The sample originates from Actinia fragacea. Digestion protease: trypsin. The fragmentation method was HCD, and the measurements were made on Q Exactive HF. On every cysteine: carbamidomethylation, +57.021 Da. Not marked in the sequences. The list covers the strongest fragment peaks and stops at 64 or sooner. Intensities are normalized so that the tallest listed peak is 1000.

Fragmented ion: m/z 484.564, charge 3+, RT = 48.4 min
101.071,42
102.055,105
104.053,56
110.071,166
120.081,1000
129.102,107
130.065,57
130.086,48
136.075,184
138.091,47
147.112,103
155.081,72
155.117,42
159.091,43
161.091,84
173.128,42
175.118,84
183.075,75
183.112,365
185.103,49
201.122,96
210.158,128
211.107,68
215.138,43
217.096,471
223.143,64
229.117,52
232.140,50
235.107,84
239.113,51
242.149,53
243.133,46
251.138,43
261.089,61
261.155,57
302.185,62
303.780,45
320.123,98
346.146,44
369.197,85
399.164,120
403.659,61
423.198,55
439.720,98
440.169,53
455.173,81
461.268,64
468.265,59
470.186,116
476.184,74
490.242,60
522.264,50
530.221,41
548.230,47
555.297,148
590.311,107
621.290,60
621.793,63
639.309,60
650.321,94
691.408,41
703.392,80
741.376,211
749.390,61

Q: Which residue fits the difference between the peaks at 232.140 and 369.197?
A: The step is 137.057; histidine (H) has residue mass 137.059 and matches it.

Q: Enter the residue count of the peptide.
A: Its length is 12 residues.

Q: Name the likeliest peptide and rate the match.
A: [-17.0265]-QVDFTHWSVHGR
Confidence: 99%

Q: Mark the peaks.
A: 101.071 (Q immonium); 110.071 (H immonium); 120.081 (F immonium); 159.091 (W immonium); 175.118 (y1); 183.112 (a2); 185.103 (y3²⁺); 211.107 (b2); 232.140 (y2); 369.197 (y3); 439.720 (y7²⁺); 468.265 (y4); 490.242 (y8²⁺); 555.297 (y5); 621.290 (y10²⁺); 621.793 (y10²⁺ M+1); 741.376 (y6)

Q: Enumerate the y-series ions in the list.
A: y1, y2, y3, y4, y5, y6, y7, y8 and y10.

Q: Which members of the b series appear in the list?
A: b2.

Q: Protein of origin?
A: Uncharacterized protein LOC116294985 (LOC116294985, A0A6P8I0Y9, Actinia tenebrosa), residues 898 to 909.